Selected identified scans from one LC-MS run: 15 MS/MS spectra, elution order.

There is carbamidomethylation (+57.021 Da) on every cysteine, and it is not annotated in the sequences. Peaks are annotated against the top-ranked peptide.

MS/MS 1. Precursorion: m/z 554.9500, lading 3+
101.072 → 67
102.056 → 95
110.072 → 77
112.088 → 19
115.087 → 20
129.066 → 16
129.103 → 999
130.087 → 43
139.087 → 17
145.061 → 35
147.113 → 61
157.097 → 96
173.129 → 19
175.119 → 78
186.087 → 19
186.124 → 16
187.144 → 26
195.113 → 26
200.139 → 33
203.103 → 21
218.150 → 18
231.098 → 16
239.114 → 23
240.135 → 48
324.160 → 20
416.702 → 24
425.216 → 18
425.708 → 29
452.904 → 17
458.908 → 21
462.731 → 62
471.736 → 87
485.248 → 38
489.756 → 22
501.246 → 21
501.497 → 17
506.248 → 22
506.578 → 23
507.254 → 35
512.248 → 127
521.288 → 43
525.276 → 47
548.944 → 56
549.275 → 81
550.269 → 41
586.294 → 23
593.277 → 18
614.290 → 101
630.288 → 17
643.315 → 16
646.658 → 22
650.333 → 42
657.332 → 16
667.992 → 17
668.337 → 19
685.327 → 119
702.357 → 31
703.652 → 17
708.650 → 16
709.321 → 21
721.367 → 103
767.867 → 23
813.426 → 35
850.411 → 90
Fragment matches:
y1 +K: 147.113
y4 +MSR: 521.288
y5 +E: 650.333
y6 +A: 721.367
y7 +E: 850.411
y7 2+: 425.708
y8 2+ +K: 489.756
y9 2+ +A: 525.276
b4: 485.248
b5 +E: 614.290
b6 +A: 685.327
b7 +K: 813.426
b8 2+ +E: 471.736
b9 2+ +A: 507.254
y1-H2O: 129.103
y1-NH3: 130.087
y7-H2O 2+: 416.702
b8-H2O 2+: 462.731
a5: 586.294
a6: 657.332
prec-H2O 3+: 548.944
prec-NH3 3+: 549.275
immonium Q: 101.072
immonium E: 102.056
immonium R-NH3: 112.088
Hits:
1. RAQEEAKEAEMSRK [0.90]
Mods: none; Order not shown by the fragments: R1-E4, M11-R13

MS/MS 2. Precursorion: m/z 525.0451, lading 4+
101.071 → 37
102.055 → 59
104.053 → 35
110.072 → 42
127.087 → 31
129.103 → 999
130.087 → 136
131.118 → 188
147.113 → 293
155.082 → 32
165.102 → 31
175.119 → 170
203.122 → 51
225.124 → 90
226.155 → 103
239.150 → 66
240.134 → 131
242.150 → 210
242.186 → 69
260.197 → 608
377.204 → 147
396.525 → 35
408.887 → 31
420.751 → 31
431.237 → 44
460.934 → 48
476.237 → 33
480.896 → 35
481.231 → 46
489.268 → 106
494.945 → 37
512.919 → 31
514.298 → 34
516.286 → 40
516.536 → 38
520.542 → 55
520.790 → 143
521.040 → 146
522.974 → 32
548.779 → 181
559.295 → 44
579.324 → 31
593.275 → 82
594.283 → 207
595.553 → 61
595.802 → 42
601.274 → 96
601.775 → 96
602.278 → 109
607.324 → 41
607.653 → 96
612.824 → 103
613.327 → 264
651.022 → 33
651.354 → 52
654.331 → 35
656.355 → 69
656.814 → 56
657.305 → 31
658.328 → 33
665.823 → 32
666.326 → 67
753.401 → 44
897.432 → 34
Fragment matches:
y1 +K: 147.113
y2 +I: 260.197
y14 3+: 494.945
b4: 514.298
b7 2+ +TPK: 420.751
b17 3+: 613.327
b18 3+ +I: 651.022
y1-H2O: 129.103
y1-NH3: 130.087
y2-H2O: 242.186
b2-H2O: 239.150
b2-NH3: 240.134
prec-H2O 4+: 520.542
prec-NH3 4+: 520.790
immonium Q: 101.071
immonium E: 102.055
prec-NH3 4+ isotope: 521.040
b18 3+ isotope: 651.354
Hits:
1. KQEKTPKTPKGPSSVEDIK [0.90]
Mods: none; Order not shown by the fragments: K1-K4, P6-K7, T8-D17

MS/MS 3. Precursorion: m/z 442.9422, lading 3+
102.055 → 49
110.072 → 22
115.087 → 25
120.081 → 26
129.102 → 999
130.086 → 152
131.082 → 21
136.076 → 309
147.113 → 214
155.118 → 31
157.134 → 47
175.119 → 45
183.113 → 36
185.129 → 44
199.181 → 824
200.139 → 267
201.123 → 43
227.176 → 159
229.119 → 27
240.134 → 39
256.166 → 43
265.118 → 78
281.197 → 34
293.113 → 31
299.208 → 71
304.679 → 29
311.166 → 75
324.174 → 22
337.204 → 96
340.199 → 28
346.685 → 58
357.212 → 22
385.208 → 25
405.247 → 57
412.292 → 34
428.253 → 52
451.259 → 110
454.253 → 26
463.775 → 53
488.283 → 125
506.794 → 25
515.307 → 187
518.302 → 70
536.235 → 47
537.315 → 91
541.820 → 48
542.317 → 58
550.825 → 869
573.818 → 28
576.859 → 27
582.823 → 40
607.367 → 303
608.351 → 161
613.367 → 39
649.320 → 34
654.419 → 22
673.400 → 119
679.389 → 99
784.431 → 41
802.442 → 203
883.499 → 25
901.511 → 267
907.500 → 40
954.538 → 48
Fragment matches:
y1 +K: 147.113
y5: 488.283
y7 +GK: 673.400
y7 2+: 337.204
y8 +E: 802.442
y9 +V: 901.511
y9 2+: 451.259
y10 2+ +K: 515.307
y11 2+ +A: 550.825
y12 2+ +I: 607.367
y12 3+: 405.247
b2 +LI: 227.176
b6: 654.419
y1-H2O: 129.102
y1-NH3: 130.086
y3-H2O: 299.208
y8-H2O: 784.431
y9-H2O: 883.499
y10-NH3 2+: 506.794
y11-H2O 2+: 541.820
y11-NH3 2+: 542.317
a2: 199.181
IA-CO internal: 157.134
IA internal: 185.129
AK internal: 200.139
VE-CO internal: 201.123
VE internal: 229.119
KVE internal: 357.212
IAKV internal: 412.292
AKVE internal: 428.253
immonium E: 102.055
Hits:
1. LIAKVEGKGNGIK [0.99]
Mods: none; Order not shown by the fragments: G7-K8, G9-I12
Probably co-isolated: YEKDIAAYRAK [z=3] - b2 293.113, b4 536.235, y4 537.315, y5 608.351, b5 649.320, y6 679.389, y8 907.500

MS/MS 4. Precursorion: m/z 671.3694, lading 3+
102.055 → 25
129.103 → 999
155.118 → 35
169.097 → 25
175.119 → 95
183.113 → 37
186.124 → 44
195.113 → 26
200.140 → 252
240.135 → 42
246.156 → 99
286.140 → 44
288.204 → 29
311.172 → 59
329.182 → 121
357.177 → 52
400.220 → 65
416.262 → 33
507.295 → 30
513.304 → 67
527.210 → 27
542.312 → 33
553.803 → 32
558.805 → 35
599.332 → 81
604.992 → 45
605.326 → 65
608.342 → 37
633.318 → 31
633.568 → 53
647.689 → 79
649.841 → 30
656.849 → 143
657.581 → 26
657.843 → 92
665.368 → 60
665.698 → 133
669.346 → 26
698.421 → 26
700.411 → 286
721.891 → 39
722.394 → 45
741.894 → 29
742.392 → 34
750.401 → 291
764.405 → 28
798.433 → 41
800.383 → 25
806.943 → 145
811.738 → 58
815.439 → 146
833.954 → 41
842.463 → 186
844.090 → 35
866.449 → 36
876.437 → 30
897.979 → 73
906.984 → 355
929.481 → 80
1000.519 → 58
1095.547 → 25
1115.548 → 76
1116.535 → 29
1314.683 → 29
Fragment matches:
y1 +R: 175.119
y2 +L: 288.204
y3 +Q: 416.262
y6 +GNL: 700.411
y7 +N(+0.98): 815.439
y8 +N: 929.481
y9 +A: 1000.519
y10 +D: 1115.548
y12 +AK: 1314.683
y12 2+: 657.843
y13 2+ +K: 721.891
y14 2+ +G: 750.401
y15 2+ +L: 806.943
y16 2+ +A: 842.463
y17 2+ +E: 906.984
y17 3+: 604.992
y18 3+ +K: 647.689
b2 +AK: 200.140
b3 +E: 329.182
b4 +A: 400.220
b5 +L: 513.304
b7 +GK: 698.421
b11 2+: 542.312
b12 2+ +N: 599.332
b13 2+ +N(+0.98): 656.849
y14-NH3 2+: 741.894
y15-NH3 2+: 798.433
y16-NH3 2+: 833.954
y17-H2O 2+: 897.979
b2-NH3: 183.113
b3-H2O: 311.172
prec-H2O 3+: 665.368
prec-NH3 3+: 665.698
GK internal: 186.124
immonium E: 102.055
y17 3+ isotope: 605.326
y13 2+ isotope: 722.394
y14-NH3 2+ isotope: 742.392
Hits:
1. AKEALGKAKDANN(+0.98)GNLQLR [0.99]
Mods: deamidation on N13; Order not shown by the fragments: A8-K9, G14-L16

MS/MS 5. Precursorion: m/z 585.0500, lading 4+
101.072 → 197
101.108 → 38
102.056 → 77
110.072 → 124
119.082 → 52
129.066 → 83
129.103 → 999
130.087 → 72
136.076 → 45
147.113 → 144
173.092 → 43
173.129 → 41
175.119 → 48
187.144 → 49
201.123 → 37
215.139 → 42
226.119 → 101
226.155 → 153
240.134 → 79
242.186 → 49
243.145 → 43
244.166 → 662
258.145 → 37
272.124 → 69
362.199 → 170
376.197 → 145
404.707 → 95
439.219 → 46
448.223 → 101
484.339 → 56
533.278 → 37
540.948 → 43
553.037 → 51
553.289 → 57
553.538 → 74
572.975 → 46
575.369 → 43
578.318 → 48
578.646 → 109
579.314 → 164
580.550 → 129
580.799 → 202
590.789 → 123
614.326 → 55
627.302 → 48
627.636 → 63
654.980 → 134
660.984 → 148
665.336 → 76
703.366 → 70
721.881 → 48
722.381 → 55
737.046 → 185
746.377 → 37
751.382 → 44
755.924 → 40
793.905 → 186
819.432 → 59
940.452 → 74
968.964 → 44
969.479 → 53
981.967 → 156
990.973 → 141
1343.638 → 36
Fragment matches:
y1 +K: 147.113
y2 +P: 244.166
y10 2+: 579.314
y12 2+ +GD: 665.336
y13 2+ +L: 721.881
y15 2+ +GS: 793.905
y19 3+: 703.366
y20 3+ +T: 737.046
y20 4+: 553.037
b2 +GA: 129.066
b6: 614.326
b7 +H: 751.382
b7 2+: 376.197
b8 2+ +G: 404.707
b9 2+ +S: 448.223
b11 2+ +LG: 533.278
b12 2+ +D: 590.789
b18 2+: 940.452
b18 3+: 627.302
b19 2+ +T: 990.973
b19 3+: 660.984
y1-H2O: 129.103
y1-NH3: 130.087
y2-H2O: 226.155
b9-H2O 2+: 439.219
b19-H2O 2+: 981.967
a2: 101.072
prec-H2O 4+: 580.550
prec-NH3 4+: 580.799
AT internal: 173.092
SL-CO internal: 173.129
TL-CO internal: 187.144
SL internal: 201.123
TL internal: 215.139
GSL-H2O internal: 240.134
GSL internal: 258.145
immonium K: 101.108
immonium E: 102.056
immonium H: 110.072
y20 4+ isotope: 553.289
y20 4+ 2nd isotope: 553.538
b18 3+ isotope: 627.636
y13 2+ isotope: 722.381
Hits:
1. GATERVHGSLGDTPRSEETLPK [0.99]
Mods: none; Order not shown by the fragments: G1-A2, E4-V6, T13-E18

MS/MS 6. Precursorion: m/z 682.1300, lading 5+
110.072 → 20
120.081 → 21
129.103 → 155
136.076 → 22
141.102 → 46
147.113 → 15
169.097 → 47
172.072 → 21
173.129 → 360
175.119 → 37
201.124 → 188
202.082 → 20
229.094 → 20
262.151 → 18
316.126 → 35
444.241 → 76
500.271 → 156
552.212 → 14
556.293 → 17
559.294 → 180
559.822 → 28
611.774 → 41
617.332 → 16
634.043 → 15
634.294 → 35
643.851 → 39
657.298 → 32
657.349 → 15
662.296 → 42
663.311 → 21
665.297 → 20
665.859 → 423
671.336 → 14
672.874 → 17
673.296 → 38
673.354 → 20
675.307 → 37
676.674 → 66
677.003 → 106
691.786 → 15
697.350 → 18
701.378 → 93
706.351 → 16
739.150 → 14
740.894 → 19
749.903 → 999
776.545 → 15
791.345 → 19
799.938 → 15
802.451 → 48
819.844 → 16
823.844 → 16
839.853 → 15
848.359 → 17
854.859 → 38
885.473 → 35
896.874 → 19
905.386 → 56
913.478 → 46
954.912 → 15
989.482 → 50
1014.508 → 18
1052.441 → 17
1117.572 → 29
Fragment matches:
y1 +R: 175.119
y7: 802.451
y10 2+ +STK: 559.822
y11 2+ +D: 617.332
y12 2+ +P: 665.859
y12 3+: 444.241
y13 2+ +A: 701.378
y14 2+ +P: 749.903
y14 3+: 500.271
y18 2+: 913.478
b2 +SL: 201.124
b6: 706.351
b12 2+: 662.296
b15 2+ +GNS: 791.345
b17 2+ +GG: 848.359
b18 2+ +N: 905.386
b19 2+ +V: 954.912
y12-NH3 2+: 657.349
y14-H2O 2+: 740.894
b17-NH3 2+: 839.853
b18-NH3 2+: 896.874
a2: 173.129
PA-CO internal: 141.102
PA internal: 169.097
GN internal: 172.072
SN internal: 202.082
GGN internal: 229.094
GNSG internal: 316.126
immonium Y: 136.076
Hits:
1. SLADYRTEDSNAGNSGGNVPAPDSTKGSLKQNR [0.90]
Mods: none; Order not shown by the fragments: S1-L2, A3-R6, T7-A12, G13-S15, S24-K26, G27-N32

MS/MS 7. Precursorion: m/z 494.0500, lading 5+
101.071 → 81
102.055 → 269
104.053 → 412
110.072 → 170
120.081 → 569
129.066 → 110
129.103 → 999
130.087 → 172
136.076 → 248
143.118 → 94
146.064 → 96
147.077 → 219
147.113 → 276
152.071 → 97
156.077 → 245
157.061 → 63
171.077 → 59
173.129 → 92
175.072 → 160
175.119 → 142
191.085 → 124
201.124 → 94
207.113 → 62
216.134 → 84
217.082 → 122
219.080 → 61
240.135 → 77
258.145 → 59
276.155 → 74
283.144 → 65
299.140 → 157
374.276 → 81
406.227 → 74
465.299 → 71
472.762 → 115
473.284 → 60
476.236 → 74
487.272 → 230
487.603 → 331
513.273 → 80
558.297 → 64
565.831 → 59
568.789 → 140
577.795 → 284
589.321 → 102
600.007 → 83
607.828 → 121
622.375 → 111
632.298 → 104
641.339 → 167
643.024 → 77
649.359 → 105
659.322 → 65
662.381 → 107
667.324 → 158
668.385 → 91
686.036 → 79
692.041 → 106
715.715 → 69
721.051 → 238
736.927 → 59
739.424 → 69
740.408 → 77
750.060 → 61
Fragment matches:
y1 +K: 147.113
y3 +VK: 374.276
y9 2+: 565.831
y10 2+ +L: 622.375
y17 3+: 692.041
y18 3+ +S: 721.051
y19 3+ +S: 750.060
b2 +MS: 219.080
y1-H2O: 129.103
y1-NH3: 130.087
a2: 191.085
immonium E: 102.055
immonium M: 104.053
Hits:
1. MSSSEEESKIDLLDRKEDVKK [0.90]
Mods: none; Order not shown by the fragments: M1-S2, E5-D11, L13-D18, V19-K20

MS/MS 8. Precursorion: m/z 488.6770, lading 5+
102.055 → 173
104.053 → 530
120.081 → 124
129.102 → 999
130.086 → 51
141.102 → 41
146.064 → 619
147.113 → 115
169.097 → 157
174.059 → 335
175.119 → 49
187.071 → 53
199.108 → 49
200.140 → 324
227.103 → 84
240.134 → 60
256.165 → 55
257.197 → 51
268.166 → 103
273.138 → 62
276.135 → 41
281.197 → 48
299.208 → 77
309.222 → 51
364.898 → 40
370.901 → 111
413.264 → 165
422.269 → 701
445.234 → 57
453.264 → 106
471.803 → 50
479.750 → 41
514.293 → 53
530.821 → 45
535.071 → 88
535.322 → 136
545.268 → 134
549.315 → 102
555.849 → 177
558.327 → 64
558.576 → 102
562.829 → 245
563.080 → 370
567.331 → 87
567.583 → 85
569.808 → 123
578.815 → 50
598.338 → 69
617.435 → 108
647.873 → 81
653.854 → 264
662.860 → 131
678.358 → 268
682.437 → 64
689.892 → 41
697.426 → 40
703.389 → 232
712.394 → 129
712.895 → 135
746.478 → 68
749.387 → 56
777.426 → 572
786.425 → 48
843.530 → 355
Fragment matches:
y1 +K: 147.113
y5: 617.435
y5 2+: 309.222
y6 +E: 746.478
y7 +P: 843.530
y7 2+: 422.269
y8 2+ +V: 471.803
y10 2+ +PA: 555.849
y10 3+: 370.901
b1 +(+42.01)-M: 174.059
b13 2+: 749.387
y1-H2O: 129.102
y1-NH3: 130.086
y2-H2O: 257.197
y7-H2O 2+: 413.264
a1: 146.064
VPA internal: 268.166
PETLKK internal: 697.426
immonium E: 102.055
immonium M: 104.053
Hits:
1. (+42.01)-MEGVEEKKKEVPAVPETLKKK [0.90]
Mods: acetylation on the N-terminus; Order not shown by the fragments: E2-V11, P12-A13, T17-K20

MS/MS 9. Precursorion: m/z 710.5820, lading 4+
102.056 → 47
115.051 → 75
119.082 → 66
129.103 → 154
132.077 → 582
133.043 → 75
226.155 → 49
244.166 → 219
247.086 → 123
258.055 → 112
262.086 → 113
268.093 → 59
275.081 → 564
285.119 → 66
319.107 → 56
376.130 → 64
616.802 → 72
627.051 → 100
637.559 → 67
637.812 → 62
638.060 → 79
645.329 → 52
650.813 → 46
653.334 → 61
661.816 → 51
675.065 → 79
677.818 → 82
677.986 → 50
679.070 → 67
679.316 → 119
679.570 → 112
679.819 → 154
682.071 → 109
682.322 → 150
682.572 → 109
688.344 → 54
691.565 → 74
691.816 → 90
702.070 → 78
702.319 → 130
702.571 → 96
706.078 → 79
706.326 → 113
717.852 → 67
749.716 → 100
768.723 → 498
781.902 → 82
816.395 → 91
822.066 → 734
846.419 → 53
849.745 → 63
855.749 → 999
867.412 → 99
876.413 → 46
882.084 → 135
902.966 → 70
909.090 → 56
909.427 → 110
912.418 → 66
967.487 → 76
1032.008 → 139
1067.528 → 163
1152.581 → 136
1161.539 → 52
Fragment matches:
y2 +PK: 244.166
y11 2+: 653.334
y12 2+ +E: 717.852
y13 2+ +K: 781.902
y14 2+ +E: 846.419
y15 2+ +L: 902.966
y16 2+ +E: 967.487
y16 3+: 645.329
y17 2+ +E: 1032.008
y17 3+: 688.344
y18 2+ +A: 1067.528
y19 3+ +L: 749.716
y20 2+ +G: 1152.581
y20 3+: 768.723
y21 3+ +C: 822.066
y21 4+: 616.802
y22 3+ +T: 855.749
y23 3+ +C: 909.090
y23 4+: 682.071
b2 +NC: 275.081
b3 +T: 376.130
y1-H2O: 129.103
y2-H2O: 226.155
b2-NH3: 258.055
a2: 247.086
prec-H2O 4+: 706.078
prec-NH3 4+: 706.326
CT internal: 262.086
TCG internal: 319.107
immonium E: 102.056
immonium C(cam): 133.043
y23 4+ isotope: 682.322
y23 4+ 2nd isotope: 682.572
y23 3+ isotope: 909.427
Hits:
1. NCTCGLAEELEKEKSREQMSSQPK [0.99]
Mods: only the fixed ones; Order not shown by the fragments: K14-Q22, P23-K24

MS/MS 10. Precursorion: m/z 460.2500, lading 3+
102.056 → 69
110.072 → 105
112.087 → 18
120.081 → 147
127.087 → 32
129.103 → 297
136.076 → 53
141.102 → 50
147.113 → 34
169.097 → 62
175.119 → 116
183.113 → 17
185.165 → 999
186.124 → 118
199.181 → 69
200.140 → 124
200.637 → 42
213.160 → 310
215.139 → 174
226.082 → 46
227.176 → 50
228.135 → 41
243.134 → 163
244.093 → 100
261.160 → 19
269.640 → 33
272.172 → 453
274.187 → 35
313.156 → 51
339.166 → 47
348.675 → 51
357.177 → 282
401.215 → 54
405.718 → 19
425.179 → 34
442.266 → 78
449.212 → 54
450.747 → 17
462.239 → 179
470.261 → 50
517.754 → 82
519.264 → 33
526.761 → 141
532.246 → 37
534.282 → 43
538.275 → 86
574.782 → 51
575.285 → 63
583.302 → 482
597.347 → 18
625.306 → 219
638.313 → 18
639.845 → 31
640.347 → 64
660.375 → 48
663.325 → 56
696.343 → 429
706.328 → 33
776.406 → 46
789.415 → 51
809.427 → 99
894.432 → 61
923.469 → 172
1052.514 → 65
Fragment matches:
y1 +R: 175.119
y2 +P: 272.172
y3 +E: 401.215
y4 +H: 538.275
y4 2+: 269.640
y5 +S: 625.306
y5 2+: 313.156
y6 +A: 696.343
y6 2+: 348.675
y7 +I: 809.427
y8 +N: 923.469
y8 2+: 462.239
y9 +E: 1052.514
y9 2+: 526.761
y10 2+ +L: 583.302
y11 2+ +I: 639.845
b2 +VI: 213.160
y9-H2O 2+: 517.754
a2: 185.165
IL-CO internal: 199.181
NI-CO internal: 200.140
LE-CO internal: 215.139
EN-H2O internal: 226.082
IL internal: 227.176
NI internal: 228.135
LE internal: 243.134
EN internal: 244.093
LEN-H2O internal: 339.166
LEN internal: 357.177
ASHE internal: 425.179
ILEN internal: 470.261
immonium E: 102.056
immonium H: 110.072
immonium R-NH3: 112.087
y11 2+ isotope: 640.347
Hits:
1. VILENIASHEPR via the M+1 peak [0.90]
Mods: none; Order not shown by the fragments: none

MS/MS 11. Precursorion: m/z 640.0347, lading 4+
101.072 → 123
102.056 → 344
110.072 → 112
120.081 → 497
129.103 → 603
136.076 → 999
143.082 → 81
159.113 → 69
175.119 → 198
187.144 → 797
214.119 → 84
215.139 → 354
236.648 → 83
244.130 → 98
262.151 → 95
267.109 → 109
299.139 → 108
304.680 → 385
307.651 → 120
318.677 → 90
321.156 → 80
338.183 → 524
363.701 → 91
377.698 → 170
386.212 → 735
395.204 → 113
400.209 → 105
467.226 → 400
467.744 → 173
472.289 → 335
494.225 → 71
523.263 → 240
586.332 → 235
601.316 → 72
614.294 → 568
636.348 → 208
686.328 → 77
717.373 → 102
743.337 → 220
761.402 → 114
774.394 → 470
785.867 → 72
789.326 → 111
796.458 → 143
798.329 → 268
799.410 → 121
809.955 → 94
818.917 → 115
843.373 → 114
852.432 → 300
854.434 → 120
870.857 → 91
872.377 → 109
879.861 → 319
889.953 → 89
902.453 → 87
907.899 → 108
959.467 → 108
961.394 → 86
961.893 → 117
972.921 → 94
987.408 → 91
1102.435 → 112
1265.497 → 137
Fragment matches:
y1 +R: 175.119
y2 +Y: 338.183
y3 +E: 467.226
y4 +F: 614.294
y4 2+: 307.651
y5 +E: 743.337
y6 +E: 872.377
y7 +D: 987.408
y8 +D: 1102.435
y9 +Y: 1265.497
y12 2+ +SDK: 798.329
y13 2+ +Y: 879.861
y14 2+ +Y: 961.394
b2 +(+42.01)-SH: 267.109
b3 +K: 395.204
b4 +Q: 523.263
b5 +I: 636.348
b5 2+: 318.677
b6 +Y: 799.410
b6 2+: 400.209
b12 2+: 785.867
b13 2+ +D: 843.373
b14 2+ +E: 907.899
y2-NH3: 321.156
y4-NH3 2+: 299.139
y12-H2O 2+: 789.326
y13-H2O 2+: 870.857
a1: 102.056
DK internal: 244.130
YSDK internal: 494.225
immonium Q: 101.072
immonium H: 110.072
immonium F: 120.081
immonium Y: 136.076
y14 2+ isotope: 961.893
Hits:
1. (+42.01)-SHKQIYYSDKYDDEEFEYR [0.99]
Mods: acetylation on the N-terminus; Order not shown by the fragments: S1-H2, S8-K10

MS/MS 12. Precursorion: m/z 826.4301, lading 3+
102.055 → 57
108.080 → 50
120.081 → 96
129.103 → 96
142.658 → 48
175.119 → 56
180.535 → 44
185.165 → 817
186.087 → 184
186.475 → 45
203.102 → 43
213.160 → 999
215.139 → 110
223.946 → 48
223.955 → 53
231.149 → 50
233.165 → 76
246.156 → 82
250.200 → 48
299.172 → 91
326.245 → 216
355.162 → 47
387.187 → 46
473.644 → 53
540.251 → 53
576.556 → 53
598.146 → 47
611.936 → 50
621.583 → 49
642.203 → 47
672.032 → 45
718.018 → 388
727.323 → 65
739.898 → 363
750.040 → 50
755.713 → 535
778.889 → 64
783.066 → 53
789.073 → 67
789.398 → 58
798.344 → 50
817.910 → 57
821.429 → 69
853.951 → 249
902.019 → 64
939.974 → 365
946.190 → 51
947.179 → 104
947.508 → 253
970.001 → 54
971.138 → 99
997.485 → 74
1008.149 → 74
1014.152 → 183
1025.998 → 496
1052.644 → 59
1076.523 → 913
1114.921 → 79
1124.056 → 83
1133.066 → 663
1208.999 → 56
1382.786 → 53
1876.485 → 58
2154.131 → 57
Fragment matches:
y1 +R: 175.119
y2 +A: 246.156
y13 2+: 739.898
y15 2+ +ID: 853.951
y17 2+ +GD: 939.974
y18 2+ +D: 997.485
y19 2+ +G: 1025.998
y20 2+ +T: 1076.523
y20 3+: 718.018
y21 2+ +I: 1133.066
y21 3+: 755.713
b2 +IV: 213.160
b3 +I: 326.245
b16 2+: 817.910
y21-H2O 2+: 1124.056
a2: 185.165
IT internal: 215.139
ITGD internal: 387.187
immonium E: 102.055
Hits:
1. IVITGDGDIDHDQALAQAIREAR [0.90]
Mods: none; Order not shown by the fragments: I1-V2, G7-D8, I9-D10, H11-A16, Q17-E21

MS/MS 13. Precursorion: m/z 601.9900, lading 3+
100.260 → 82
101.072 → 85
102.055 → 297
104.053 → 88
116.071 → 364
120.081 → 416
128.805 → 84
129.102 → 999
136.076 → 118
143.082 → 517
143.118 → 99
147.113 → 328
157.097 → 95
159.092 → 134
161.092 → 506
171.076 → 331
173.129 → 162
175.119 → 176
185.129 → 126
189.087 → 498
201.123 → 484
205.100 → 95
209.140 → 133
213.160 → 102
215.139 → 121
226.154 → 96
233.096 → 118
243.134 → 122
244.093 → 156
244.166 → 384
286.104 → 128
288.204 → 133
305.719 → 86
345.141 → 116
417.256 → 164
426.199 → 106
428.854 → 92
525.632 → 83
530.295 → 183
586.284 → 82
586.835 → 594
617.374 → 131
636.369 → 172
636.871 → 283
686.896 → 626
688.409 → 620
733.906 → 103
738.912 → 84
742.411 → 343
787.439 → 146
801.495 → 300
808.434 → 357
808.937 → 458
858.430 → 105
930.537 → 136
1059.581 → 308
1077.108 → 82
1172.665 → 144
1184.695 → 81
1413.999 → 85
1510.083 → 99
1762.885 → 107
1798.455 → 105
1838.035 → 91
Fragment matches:
y1 +R: 175.119
y3 +KN: 417.256
y5 +SI: 617.374
y6 +A: 688.409
y7 +L: 801.495
y8 +E: 930.537
y9 +E: 1059.581
y9 2+: 530.295
y10 +L: 1172.665
y10 2+: 586.835
y11 2+ +V: 636.369
y12 2+ +T: 686.896
y14 2+ +DQ: 808.434
b2 +ST: 189.087
y13-NH3 2+: 742.411
b2-H2O: 171.076
b3-H2O: 286.104
a2: 161.092
TV-CO internal: 173.129
LA internal: 185.129
TV internal: 201.123
VL internal: 213.160
LE-CO internal: 215.139
LE internal: 243.134
DQ internal: 244.093
TDQ internal: 345.141
immonium Q: 101.072
immonium E: 102.055
y14 2+ isotope: 808.937
Hits:
1. STDQTVLEELASIKNR [0.99]
Mods: none; Order not shown by the fragments: S1-T2, D3-Q4, S12-I13, K14-N15

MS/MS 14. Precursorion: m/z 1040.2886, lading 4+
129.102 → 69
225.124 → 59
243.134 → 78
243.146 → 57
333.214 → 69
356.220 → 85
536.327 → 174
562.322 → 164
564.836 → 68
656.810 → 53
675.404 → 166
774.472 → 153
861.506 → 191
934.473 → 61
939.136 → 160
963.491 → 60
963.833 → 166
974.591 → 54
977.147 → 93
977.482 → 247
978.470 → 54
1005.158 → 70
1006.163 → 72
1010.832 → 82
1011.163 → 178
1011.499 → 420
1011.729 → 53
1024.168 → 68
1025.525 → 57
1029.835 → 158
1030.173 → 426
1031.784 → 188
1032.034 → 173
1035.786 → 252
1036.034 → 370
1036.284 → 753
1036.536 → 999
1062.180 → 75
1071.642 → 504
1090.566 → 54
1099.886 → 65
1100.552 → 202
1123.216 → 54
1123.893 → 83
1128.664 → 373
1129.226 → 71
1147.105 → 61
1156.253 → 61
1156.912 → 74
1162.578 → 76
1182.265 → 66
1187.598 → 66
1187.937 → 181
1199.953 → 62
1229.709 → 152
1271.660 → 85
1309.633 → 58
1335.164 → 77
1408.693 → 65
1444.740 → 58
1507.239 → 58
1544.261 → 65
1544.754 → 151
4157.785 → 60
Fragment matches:
y3 +SVK: 333.214
y5 +TQ: 562.322
y6 +L: 675.404
y7 +V: 774.472
y8 +S: 861.506
y9 +L: 974.591
y10 +P: 1071.642
y10 2+: 536.327
y11 +G: 1128.664
y11 2+: 564.836
y12 +T: 1229.709
y31 3+: 1187.598
b2 +(+42.01)-SL: 243.134
b3 +L: 356.220
b11: 1271.660
b16 2+: 934.473
b23 3+: 939.136
b24 3+ +N: 977.147
b25 3+ +T: 1010.832
b26 2+ +G: 1544.261
b26 3+: 1029.835
b27 3+ +P: 1062.180
b28 3+ +L: 1099.886
y1-H2O: 129.102
b2-H2O: 225.124
b25-NH3 2+: 1507.239
prec-H2O 4+: 1035.786
prec-NH3 4+: 1036.034
NK internal: 243.146
b24 3+ isotope: 977.482
b25 3+ isotope: 1011.163
b25 3+ 2nd isotope: 1011.499
b26 3+ isotope: 1030.173
prec-NH3 4+ isotope: 1036.284
prec-NH3 4+ 2nd isotope: 1036.536
y31 3+ isotope: 1187.937
b26 2+ isotope: 1544.754
Hits:
1. (+42.01)-SLLNKPKSEMTPEELQKREEEEFNTGPLSVLTQSVK [0.90]
Mods: acetylation on the N-terminus; Order not shown by the fragments: S1-L2, N4-K5, P6-T11, P12-Q16, K17-F23, T32-Q33, S34-K36

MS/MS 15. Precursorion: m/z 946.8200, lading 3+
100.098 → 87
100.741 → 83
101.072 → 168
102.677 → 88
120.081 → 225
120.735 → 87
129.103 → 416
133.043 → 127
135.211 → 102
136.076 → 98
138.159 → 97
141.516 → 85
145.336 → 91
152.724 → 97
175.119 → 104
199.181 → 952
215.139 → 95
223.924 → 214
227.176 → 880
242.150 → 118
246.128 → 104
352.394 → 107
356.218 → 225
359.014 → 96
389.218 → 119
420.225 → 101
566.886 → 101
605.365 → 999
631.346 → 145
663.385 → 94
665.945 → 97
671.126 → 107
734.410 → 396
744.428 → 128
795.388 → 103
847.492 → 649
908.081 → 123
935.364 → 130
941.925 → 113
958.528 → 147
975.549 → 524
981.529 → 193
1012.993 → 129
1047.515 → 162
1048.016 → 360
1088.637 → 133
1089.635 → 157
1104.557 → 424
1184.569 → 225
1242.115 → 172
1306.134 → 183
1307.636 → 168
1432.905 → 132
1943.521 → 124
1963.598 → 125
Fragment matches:
y5: 605.365
y6 +E: 734.410
y7 +L: 847.492
y8 +Q: 975.549
y9 +I: 1088.637
y17 2+: 1047.515
y21 2+: 1306.134
b2 +LL: 227.176
b3 +E: 356.218
b5 +FQ: 631.346
b6 +L: 744.428
b13 2+: 795.388
y1-H2O: 129.103
y8-NH3: 958.528
a2: 199.181
QL internal: 242.150
FQL internal: 389.218
immonium Q: 101.072
immonium F: 120.081
immonium C(cam): 133.043
y17 2+ isotope: 1048.016
y9 isotope: 1089.635
Hits:
1. LLEFQLALKDCEECIQLEPTFIK via the M+1 peak [0.90]
Mods: only the fixed ones; Order not shown by the fragments: F4-Q5, A7-E13, P19-K23

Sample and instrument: The specimen is from Homo sapiens. Proteins were cut into peptides with trypsin. Fragmented using HCD.